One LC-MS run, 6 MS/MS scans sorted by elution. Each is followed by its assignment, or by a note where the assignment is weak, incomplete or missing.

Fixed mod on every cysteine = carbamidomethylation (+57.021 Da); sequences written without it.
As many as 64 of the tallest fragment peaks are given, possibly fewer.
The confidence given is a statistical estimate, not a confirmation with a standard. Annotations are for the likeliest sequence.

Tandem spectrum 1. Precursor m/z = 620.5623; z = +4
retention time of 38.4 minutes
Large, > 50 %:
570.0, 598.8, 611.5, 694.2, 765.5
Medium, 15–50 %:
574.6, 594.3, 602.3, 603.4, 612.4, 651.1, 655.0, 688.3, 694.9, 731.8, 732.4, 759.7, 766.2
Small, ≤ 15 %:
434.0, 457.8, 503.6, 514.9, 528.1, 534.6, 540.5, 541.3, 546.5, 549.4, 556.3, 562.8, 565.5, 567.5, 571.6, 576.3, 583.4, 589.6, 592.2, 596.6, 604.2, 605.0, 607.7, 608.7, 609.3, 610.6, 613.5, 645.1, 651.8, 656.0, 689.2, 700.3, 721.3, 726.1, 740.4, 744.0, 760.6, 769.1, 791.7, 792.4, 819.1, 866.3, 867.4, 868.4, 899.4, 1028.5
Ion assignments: y5 = 602.3, y8++ +SPK = 457.8, y12++ = 655.0, y15++ +EAK = 819.1, y18+++ +NAE = 651.1, y19+++ +E = 694.2, y20+++ +I = 731.8, y21+++ +T = 765.5
Proposed peptide: SPTIENAEEAKPAPESPKQETPK selected as M+1
Match confidence: 0.60
Not ruled out: SPTIEN[+0.9840]AEEAKPAPESPKQETPK (confidence 0.25); other (confidence 0.15)

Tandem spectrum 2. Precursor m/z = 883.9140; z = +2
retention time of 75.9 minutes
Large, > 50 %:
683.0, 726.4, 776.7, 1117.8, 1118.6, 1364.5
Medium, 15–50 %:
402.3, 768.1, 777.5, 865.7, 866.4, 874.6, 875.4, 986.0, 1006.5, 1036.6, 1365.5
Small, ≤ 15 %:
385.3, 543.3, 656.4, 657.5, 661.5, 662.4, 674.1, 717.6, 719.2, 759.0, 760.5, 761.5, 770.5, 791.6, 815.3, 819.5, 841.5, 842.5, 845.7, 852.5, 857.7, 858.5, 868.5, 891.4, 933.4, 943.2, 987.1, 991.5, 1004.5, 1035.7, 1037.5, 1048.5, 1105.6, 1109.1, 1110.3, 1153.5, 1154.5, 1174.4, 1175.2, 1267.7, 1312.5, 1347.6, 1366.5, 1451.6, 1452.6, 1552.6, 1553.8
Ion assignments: y4 = 402.3, y6 +PY = 662.4, y7 +G = 719.2, y9 +N[+0.9840]G = 891.4, y10 +D = 1006.5, y11 +F = 1153.5, y12 +N = 1267.7, y13 +P = 1364.5, y13++ = 683.0, y14 +S = 1451.6, y14++ = 726.4, y15 +T = 1552.6, b9 = 991.5, b10 +G = 1048.5, b11 +G = 1105.6, y13-H2O++ = 674.1, y15-H2O++ = 768.1, b4-H2O or y4-NH3 = 385.3, y15++ or y8 = 776.7, precursor-H2O++ = 874.6, y11 13C = 1154.5, y13 13C = 1365.5, y14 13C = 1452.6, y15 13C = 1553.8
Proposed peptide: TITSPNFDN[+0.9840]GGPYPTGK
Match confidence: 0.70
Not ruled out: other (confidence 0.30)

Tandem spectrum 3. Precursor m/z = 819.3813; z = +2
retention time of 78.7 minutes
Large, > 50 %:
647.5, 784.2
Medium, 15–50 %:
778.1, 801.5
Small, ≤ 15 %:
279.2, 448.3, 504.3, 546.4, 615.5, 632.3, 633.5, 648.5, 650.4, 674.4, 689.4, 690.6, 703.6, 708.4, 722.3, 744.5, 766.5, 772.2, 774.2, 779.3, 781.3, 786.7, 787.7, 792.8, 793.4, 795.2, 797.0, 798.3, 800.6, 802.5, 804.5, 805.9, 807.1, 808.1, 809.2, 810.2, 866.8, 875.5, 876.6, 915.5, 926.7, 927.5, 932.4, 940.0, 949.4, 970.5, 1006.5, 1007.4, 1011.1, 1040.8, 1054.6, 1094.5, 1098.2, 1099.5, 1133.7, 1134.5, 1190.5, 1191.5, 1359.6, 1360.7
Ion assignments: y2 +PY = 279.2, y5 +GPA = 504.3, y7 +GQ = 689.4, y12 = 1190.5, b4 = 448.3, b9 = 949.4, b11 +GQ = 1134.5, b12 +G = 1191.5, b14 +PA = 1359.6, b9-NH3 = 932.4, y10 or b10 = 1006.5, precursor-H2O++ = 810.2, y7 13C = 690.6, b14 13C = 1360.7
Proposed peptide: VANYPSPGYGQGPAPY
Match confidence: 0.90
Not ruled out: none

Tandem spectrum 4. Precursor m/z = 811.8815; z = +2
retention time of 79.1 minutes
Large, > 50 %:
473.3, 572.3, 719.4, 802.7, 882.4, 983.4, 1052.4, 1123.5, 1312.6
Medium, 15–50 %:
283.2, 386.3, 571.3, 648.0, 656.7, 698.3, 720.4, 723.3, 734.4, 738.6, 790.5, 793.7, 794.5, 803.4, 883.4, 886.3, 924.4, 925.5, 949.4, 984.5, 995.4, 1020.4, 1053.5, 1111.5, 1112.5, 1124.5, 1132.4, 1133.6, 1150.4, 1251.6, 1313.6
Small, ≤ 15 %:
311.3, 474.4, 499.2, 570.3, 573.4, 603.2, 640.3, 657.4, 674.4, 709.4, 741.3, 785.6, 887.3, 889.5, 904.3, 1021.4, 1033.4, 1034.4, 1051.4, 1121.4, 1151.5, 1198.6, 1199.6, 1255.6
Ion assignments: y7 = 709.4, y9 +SQ = 924.4, y10 +A = 995.4, y11 +G = 1052.4, y12 +A = 1123.5, y13 +Q = 1251.6, b5 = 499.2, b6 +A = 570.3, b8 +GA = 698.3, y11-H2O = 1034.4, precursor-H2O++ = 802.7, precursor-NH3++ = 803.4, y9 13C = 925.5, y11 13C = 1053.5, y12 13C = 1124.5
Proposed peptide: ADALQAGASQFEASAGK selected as M+1
Match confidence: 0.30
Not ruled out: other (confidence 0.70)

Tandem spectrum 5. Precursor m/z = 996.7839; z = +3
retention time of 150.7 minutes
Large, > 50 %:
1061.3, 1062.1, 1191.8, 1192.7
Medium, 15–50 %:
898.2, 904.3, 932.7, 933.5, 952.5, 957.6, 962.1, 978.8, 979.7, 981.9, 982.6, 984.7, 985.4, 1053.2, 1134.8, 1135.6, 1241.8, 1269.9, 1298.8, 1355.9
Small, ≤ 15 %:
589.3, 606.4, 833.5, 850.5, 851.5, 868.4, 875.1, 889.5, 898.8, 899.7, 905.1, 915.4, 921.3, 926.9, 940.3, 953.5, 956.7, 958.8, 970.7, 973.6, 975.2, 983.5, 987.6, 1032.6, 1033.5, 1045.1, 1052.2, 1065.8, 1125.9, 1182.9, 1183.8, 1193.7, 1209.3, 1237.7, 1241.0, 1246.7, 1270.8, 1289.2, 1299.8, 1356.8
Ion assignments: y7 = 952.5, y8 +L = 1065.8, y10 +GD = 1237.7, y14++ = 875.1, y15++ +D = 932.7, y16++ +V = 981.9, y17++ +T = 1032.6, y18++ +G = 1061.3, y19++ +F = 1134.8, y20++ +N[+0.9840] = 1191.8, y21++ +V = 1241.8, y23++ +GG = 1298.8, y24++ +N = 1355.9, y24+++ = 904.3, b6 = 606.4, b8 +N[+0.9840]F = 868.4, b6-NH3 = 589.3
Proposed peptide: DYNGGVN[+0.9840]FGTVDCTIHGDLCQVYNIR
Match confidence: 0.65
Not ruled out: DYNGGVNFGTVDCTIHGDLCQVYNIR selected as M+1 (confidence 0.15); DYN[+0.9840]GGVNFGTVDCTIHGDLCQVYNIR (confidence 0.15)

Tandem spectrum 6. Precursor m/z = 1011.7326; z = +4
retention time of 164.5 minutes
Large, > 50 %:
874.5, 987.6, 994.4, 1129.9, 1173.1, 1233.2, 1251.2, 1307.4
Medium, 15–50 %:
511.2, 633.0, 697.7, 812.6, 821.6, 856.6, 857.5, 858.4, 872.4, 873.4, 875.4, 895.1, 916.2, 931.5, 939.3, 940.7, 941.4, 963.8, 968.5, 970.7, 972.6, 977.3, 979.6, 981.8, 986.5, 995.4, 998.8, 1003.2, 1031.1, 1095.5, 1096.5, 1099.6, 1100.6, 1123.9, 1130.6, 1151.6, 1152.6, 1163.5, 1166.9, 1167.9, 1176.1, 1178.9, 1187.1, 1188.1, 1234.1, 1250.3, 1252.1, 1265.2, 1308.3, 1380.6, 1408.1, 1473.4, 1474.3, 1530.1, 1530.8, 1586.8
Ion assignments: y4 = 511.2, y7 +NTF = 873.4, y8 +I = 986.5, y9 +I = 1099.6, b8 = 979.6, b11++ +GEV = 633.0, b12++ +E = 697.7, b14++ +TF = 821.6, b17++ +AFQ = 994.4, b23++ = 1307.4, y9 13C = 1100.6
Proposed peptide: PEPEHMEEGEVETFAFQAEIAQLMSLIINTFYSNK selected as M+1
Match confidence: 0.65
Not ruled out: PEPEHMEEGEVETFAFQAEIAQ[+0.9840]LMSLIINTFYSNK (confidence 0.05); PEPEHMEEGEVETFAFQ[+0.9840]AEIAQLMSLIINTFYSNK (confidence 0.05); other (confidence 0.25)

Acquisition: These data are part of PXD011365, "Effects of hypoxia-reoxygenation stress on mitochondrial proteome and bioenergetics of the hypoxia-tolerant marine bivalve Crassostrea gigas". Organism: Magallana gigas. Conditions of this sample: material: gill mitochondria; extract: phosphoprotein-enriched mitochondrial proteins. Cleaved with trypsin. MS/MS fragmentation: CID. Fragments were measured at unit resolution, so match them within 0.5 m/z.